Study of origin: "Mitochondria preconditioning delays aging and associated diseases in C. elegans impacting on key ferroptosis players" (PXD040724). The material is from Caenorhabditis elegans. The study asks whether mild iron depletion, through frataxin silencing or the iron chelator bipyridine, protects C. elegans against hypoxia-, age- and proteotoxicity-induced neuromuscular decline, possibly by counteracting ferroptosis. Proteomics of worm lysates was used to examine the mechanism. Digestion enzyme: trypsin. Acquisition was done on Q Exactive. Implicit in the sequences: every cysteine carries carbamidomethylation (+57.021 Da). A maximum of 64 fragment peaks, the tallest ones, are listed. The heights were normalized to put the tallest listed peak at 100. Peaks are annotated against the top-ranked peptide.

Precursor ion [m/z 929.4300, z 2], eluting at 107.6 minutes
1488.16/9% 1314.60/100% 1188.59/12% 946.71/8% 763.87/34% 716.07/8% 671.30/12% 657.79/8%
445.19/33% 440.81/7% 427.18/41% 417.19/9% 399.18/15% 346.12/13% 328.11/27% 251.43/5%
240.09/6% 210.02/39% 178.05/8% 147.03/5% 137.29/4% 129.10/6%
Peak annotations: [(129.10, "y1-18"), (328.11, "b3-18"), (346.12, "b3"), (417.19, "a4"), (427.18, "b4-18"), (445.19, "b4"), (657.79, "y11^2+"), (671.30, "y5"), (1314.60, "y11")]
Top hit: EDTVVPMSQSITMYEK (0.90)
PTMs: none
Elemental formula: C79H128N18O29S2
Mass error: -4.4 ppm
Matched intensity: 61%
Backbone bonds with an ion: 4 of 15
Protein: Peptidase S9 prolyl oligopeptidase catalytic domain-containing protein (dpf-4, Q19086)
Protein positions: 570-585
Taxon: Caenorhabditis elegans